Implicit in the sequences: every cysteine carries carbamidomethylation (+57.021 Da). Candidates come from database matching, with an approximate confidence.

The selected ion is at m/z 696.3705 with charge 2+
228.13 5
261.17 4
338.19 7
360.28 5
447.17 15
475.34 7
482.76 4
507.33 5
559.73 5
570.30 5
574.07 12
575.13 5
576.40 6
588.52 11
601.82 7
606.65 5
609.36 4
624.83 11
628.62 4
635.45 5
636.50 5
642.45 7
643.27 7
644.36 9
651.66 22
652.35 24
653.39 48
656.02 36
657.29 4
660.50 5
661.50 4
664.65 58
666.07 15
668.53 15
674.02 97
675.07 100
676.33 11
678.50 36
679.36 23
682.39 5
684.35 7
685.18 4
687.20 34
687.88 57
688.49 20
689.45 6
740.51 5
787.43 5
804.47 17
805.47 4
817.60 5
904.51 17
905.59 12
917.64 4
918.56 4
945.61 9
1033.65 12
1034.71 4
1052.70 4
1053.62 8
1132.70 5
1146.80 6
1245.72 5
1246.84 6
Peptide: [+43.0058]-TTLESKIESVNK - 0.85
Molecular formula: C58H102N16O23
Theoretical neutral mass: 1390.7304 Da
Error: -2.8 ppm
Explained intensity: 17%
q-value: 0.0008
Organism: Bacillus subtilis
Order not shown by the fragments: K6-I7
Annotation:
228.13 5 b2-H2O
261.17 4 y2
338.19 7 unknown
360.28 5 y3
447.17 15 y4
475.34 7 unknown
482.76 4 unknown
507.33 5 unknown
559.73 5 unknown
570.30 5 unknown
574.07 12 y10++
575.13 5 unknown
576.40 6 y5
588.52 11 unknown
601.82 7 unknown
606.65 5 unknown
609.36 4 unknown
624.83 11 y11++
628.62 4 unknown
635.45 5 unknown
636.50 5 unknown
642.45 7 unknown
643.27 7 unknown
644.36 9 unknown
651.66 22 unknown
652.35 24 unknown
653.39 48 unknown
656.02 36 unknown
657.29 4 unknown
660.50 5 unknown
661.50 4 unknown
664.65 58 unknown
666.07 15 unknown
668.53 15 unknown
674.02 97 unknown
675.07 100 unknown
676.33 11 unknown
678.50 36 unknown
679.36 23 unknown
682.39 5 unknown
684.35 7 unknown
685.18 4 unknown
687.20 34 precursor-H2O++
687.88 57 unknown
688.49 20 unknown
689.45 6 unknown
740.51 5 unknown
787.43 5 unknown
804.47 17 unknown
805.47 4 unknown
817.60 5 y7
904.51 17 y8
905.59 12 y8 13C
917.64 4 unknown
918.56 4 unknown
945.61 9 b8
1033.65 12 y9
1034.71 4 y9 13C
1052.70 4 unknown
1053.62 8 unknown
1132.70 5 unknown
1146.80 6 y10
1245.72 5 b11
1246.84 6 unknown

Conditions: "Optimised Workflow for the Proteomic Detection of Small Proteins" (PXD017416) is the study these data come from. The biological source of the sample is Bacillus subtilis subsp. subtilis str. 168. Conditions of this sample: strain: 168 trp+; material: cells; extract: Lys-C digest; method: LTQ Orbitrap Elite, CID. Fragment ions were generated by CID. Low-resolution MS/MS; allow 0.5 m/z on fragment masses.